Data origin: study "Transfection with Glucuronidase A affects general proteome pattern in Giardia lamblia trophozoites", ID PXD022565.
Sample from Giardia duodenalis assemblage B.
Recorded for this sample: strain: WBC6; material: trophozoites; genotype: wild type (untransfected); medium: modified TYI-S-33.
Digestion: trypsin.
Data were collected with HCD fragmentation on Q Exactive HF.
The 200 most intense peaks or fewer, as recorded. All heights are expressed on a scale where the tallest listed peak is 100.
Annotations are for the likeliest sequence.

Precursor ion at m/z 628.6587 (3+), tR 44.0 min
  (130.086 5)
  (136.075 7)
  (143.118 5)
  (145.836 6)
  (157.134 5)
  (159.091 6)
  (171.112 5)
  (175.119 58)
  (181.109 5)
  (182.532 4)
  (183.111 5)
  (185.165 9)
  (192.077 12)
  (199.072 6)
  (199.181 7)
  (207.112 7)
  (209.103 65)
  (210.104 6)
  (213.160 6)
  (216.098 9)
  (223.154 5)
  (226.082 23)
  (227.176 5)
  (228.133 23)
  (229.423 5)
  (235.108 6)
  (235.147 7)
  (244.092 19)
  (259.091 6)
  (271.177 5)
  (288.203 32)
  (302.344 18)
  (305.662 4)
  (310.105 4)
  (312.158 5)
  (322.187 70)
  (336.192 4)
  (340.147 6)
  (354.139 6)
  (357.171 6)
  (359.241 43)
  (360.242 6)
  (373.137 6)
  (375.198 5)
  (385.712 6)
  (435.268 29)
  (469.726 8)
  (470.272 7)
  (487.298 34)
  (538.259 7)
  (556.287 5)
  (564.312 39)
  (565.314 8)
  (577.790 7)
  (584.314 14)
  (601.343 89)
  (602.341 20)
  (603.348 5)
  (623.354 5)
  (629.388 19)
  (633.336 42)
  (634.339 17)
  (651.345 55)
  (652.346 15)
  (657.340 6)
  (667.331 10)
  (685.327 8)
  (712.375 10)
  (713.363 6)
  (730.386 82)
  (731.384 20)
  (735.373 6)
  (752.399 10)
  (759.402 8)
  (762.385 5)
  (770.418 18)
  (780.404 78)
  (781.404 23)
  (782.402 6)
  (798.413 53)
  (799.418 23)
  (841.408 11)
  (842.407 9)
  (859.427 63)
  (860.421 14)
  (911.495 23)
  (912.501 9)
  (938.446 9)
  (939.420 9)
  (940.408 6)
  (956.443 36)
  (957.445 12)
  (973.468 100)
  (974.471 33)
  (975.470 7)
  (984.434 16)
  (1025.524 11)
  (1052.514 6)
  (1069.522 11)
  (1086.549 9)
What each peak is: 175.119 y1 | 288.203 y2 | 359.241 y3 | 487.298 y4 | 601.343 y5 | 730.386 y6 | 859.427 y7 | 973.468 y8 | 1086.549 y9 | 209.103 b2 | 322.187 b3 | 435.268 b4 | 564.312 b5 | 651.345 b6 | 798.413 b7 | 911.495 b8 | 577.790 b10^2 | 271.177 y2-NH3 | 470.272 y4-NH3 | 584.314 y5-NH3 | 712.375 y6-H2O | 713.363 y6-NH3 | 841.408 y7-H2O | 956.443 y8-NH3 | 1069.522 y9-NH3 | 633.336 b6-H2O | 780.404 b7-H2O | 181.109 a2 | 623.354 a6 | 770.418 a7 | 199.181 internal IL-CO | 207.112 internal SF-CO | 216.098 internal NE-CO | 226.082 internal NE-H2O | 227.176 internal IL | 228.133 internal LN | 235.108 internal SF | 244.092 internal NE | 259.091 internal EE | 373.137 internal NEE | 210.104 b2 M+1 | 360.242 y3 M+1 | 565.314 b5 M+1 | 602.341 y5 M+1 | 603.348 y5 M+2 | 634.339 b6-H2O M+1 | 652.346 b6 M+1 | 731.384 y6 M+1 | 781.404 b7-H2O M+1 | 782.402 b7-H2O M+2 | 799.418 b7 M+1 | 842.407 y7-H2O M+1 | 912.501 b8 M+1 | 957.445 y8-NH3 M+1 | 974.471 y8 M+1 | 975.470 y8 M+2
Likeliest peptide: AHILESFLNEENQALR
Match confidence: very high, 99%
Runners-up: none
Molecular formula: C82H130N24O27 | Calculated mass: 1882.9537 Da | Mass error: +0.3 ppm | Cleavages seen: 14 of 15 | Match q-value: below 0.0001 | Observed mass: 1882.954 Da